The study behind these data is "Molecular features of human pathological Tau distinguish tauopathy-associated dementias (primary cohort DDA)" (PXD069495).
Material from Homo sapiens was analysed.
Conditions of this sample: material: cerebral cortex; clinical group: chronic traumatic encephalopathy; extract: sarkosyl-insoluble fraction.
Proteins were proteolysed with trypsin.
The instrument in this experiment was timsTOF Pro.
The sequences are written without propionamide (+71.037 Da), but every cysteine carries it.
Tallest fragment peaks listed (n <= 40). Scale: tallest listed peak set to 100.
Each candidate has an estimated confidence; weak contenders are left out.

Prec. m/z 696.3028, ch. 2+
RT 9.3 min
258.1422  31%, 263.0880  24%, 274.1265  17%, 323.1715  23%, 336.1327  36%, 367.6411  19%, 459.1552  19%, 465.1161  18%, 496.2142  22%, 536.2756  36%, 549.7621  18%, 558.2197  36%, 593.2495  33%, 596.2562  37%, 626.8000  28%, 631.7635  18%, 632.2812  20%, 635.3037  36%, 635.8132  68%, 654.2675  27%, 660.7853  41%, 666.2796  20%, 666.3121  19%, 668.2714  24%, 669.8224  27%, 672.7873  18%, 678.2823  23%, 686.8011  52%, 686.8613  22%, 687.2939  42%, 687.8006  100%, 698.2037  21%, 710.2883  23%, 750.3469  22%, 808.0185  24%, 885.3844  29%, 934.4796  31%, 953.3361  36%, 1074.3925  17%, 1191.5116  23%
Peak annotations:
- 1191.5116: y9
- 596.2562: y9^2+
- 885.3844: b7
- 687.2939: parent-H2O^2+
Best match: EASYYRDECGK
Reliability: 60%
Precursor neutral mass: 1390.591 Da